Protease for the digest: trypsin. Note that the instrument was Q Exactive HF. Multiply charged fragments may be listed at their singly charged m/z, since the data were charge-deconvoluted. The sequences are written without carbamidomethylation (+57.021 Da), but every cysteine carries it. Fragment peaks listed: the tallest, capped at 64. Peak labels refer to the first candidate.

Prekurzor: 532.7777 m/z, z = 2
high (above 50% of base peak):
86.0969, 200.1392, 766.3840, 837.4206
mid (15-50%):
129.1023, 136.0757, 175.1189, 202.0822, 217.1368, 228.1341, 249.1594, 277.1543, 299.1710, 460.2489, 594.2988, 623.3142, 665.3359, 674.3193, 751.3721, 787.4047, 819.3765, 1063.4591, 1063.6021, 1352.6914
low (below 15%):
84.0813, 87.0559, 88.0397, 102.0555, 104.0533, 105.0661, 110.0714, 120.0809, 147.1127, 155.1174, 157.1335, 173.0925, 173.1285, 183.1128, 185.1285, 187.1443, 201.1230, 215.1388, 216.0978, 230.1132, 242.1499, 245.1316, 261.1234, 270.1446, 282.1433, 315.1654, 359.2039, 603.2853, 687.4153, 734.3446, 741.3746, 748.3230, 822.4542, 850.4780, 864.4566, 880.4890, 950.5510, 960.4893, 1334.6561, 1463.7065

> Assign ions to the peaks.
86.0969 [imm L/I], 87.0559 [a1], 120.0809 [imm F], 157.1335 [internal LA-CO], 173.0925 [internal AT], 175.1189 [y1], 185.1285 [internal LA], 200.1392 [a2], 202.0822 [internal SN], 228.1341 [b2], 282.1433 [b3-NH3], 299.1710 [b3], 594.2988 [y5], 665.3359 [y6], 766.3840 [y7], 837.4206 [y8]

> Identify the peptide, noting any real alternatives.
NLATASNFAR (confidence 99%)